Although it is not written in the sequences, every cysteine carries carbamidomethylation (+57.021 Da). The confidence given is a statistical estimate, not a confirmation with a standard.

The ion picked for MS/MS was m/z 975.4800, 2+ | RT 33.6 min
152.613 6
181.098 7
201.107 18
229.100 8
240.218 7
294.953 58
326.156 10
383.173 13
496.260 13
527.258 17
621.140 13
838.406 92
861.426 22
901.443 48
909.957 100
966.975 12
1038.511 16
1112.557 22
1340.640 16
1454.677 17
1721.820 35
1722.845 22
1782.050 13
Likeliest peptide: MPPGINSSQSLPVDNHEK (0.99)
Elemental formula: C82H132N24O29S
Share of listed intensity explained: 78%
From protein: Cilia- and flagella-associated protein 47 (CFAP47, Q6ZTR5)
Position in protein: 1605-1622
Taxon: Homo sapiens
Neutral mass: 1948.945 Da
Fragment ions:
152.613 6 none
181.098 7 none
201.107 18 a2
229.100 8 b2
240.218 7 none
294.953 58 none
326.156 10 b3
383.173 13 b4
496.260 13 b5
527.258 17 y4
621.140 13 none
838.406 92 y7
861.426 22 y16++
901.443 48 y17-NH3++
909.957 100 y17++
966.975 12 precursor-NH3++
1038.511 16 y9
1112.557 22 b11
1340.640 16 y12
1454.677 17 y13
1721.820 35 y16
1722.845 22 none
1782.050 13 none

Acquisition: The sample comes from Homo sapiens. Proteolysis was carried out with trypsin. MS2 fragmentation method: HCD.